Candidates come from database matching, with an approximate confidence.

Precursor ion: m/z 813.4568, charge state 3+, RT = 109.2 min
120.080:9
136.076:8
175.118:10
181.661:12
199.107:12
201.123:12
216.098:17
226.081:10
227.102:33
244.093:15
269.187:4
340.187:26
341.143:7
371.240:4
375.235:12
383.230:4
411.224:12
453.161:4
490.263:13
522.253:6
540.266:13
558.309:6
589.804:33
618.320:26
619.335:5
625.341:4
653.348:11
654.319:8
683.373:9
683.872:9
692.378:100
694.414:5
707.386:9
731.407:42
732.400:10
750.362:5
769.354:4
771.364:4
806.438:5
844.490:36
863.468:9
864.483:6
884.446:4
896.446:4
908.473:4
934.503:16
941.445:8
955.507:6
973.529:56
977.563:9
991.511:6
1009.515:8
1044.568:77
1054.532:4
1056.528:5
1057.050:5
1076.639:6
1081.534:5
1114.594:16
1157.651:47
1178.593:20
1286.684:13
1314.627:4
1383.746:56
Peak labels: 175.118 [y(1) +R], 707.386 [y(6)], 806.438 [y(7) +V], 863.468 [y(8) +G], 934.503 [y(9) +A], 1081.534 [y(10) +M(ox)], 1178.593 [y(11) +P], 589.804 [y(11)(2+)], 731.407 [y(14)(2+) +VLA], 694.414 [b(7)], 977.563 [b(10) +SPV], 1076.639 [b(11) +V], 1114.594 [y(11)-64], 120.080 [F immonium]
What it could be:
#1 IGPIELASPVVLAPM(ox)AGVTNVAFR, probability 0.90
PTMs: oxidation on M15 | Formula: C111H184N28O31S | Share of listed intensity explained: 20% | Organism: Mycobacterium tuberculosis | Measured neutral mass: 2437.349 Da
Probable second peptide in the scan: NEPELAELLQDSLR, 2+, precursor 813.92. Ions: 244.093 [b(2)], 341.143 [b(3)], 375.235 [y(3)], 490.263 [y(4)], 618.320 [y(5)], 844.490 [y(7)], 973.529 [y(8)], 1009.515 [b(9)], 1044.568 [y(9)], 1157.651 [y(10)], 1286.684 [y(11)], 1383.746 [y(12)]

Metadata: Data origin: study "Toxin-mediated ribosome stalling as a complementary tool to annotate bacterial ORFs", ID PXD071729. The sample was obtained from Mycobacterium tuberculosis H37Rv. Cleavage enzyme: trypsin. Data were collected on Orbitrap Eclipse.